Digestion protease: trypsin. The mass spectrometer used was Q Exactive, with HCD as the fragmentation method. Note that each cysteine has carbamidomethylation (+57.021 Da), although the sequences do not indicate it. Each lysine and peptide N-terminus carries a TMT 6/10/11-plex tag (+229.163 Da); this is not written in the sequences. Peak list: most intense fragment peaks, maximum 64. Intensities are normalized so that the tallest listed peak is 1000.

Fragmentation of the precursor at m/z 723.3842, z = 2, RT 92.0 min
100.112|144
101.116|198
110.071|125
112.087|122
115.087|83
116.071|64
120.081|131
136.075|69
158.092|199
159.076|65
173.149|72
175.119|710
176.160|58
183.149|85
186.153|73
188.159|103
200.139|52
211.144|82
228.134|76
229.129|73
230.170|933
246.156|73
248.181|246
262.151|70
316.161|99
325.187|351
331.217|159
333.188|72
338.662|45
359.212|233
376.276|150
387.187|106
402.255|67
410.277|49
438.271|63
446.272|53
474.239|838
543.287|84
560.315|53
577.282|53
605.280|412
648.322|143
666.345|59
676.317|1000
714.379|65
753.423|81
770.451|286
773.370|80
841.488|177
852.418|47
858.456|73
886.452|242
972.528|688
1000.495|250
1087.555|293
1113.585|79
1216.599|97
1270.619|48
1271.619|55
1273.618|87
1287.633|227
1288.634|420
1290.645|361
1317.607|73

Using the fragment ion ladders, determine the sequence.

The precursor ion (m/z 723.3842, charge 2+) has a neutral mass of 1444.754 Da.

The y series goes from the C-terminus, and its starting value is water plus a proton (19.018):
y1 175.119: +156.101 = R
y2 246.156: +71.037 = A
y3 333.188: +87.032 = S
y4 446.272: +113.084 = L/I
y5 560.315: +114.043 = N
y7 770.451: +210.136 = a gap that fits L/I + P (order open)
y8 841.488: +71.037 = A
y9 972.528: +131.040 = M
y10 1087.555: +115.027 = D
MH+ exceeds the last y ion by 358.21, corresponding to E with the terminal +229.16

The b-ion series, read from the N-terminus, with a start of 1.007 (one proton):
b1 359.212: +358.205 = E with the terminal +229.16
b2 474.239: +115.027 = D
b3 605.280: +131.041 = M
b4 676.317: +71.037 = A
b5 773.370: +97.053 = P
b6 886.452: +113.082 = L/I
b7 1000.495: +114.043 = N
b8 1113.585: +113.090 = L/I
From the last b ion to the whole peptide (MH+ - H2O): 314.17 = unidentified residues

Peptide match EDMAPLNLSAR; calc. mass 1444.755 Da. The mass differences alone cannot distinguish L from I.

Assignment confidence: 99%
Interpreted peaks: [(112.087, "R-NH3 immonium"), (158.092, "y1-NH3"), (159.076, "internal SA"), (175.119, "y1"), (183.149, "internal PL-CO"), (200.139, "internal LN-CO"), (211.144, "internal PL"), (228.134, "internal LN"), (229.129, "y2-NH3"), (230.170, "tag ion"), (246.156, "y2"), (316.161, "y3-NH3"), (325.187, "internal PLN"), (331.217, "a1"), (333.188, "y3"), (359.212, "b1"), (438.271, "internal PLNL"), (446.272, "y4"), (474.239, "b2"), (543.287, "y5-NH3"), (560.315, "y5"), (577.282, "a3"), (605.280, "b3"), (648.322, "a4"), (676.317, "b4"), (714.379, "parent-H2O^2+"), (753.423, "y7-NH3"), (770.451, "y7"), (773.370, "b5"), (841.488, "y8"), (858.456, "a6"), (886.452, "b6"), (972.528, "y9"), (1000.495, "b7"), (1087.555, "y10"), (1113.585, "b8")]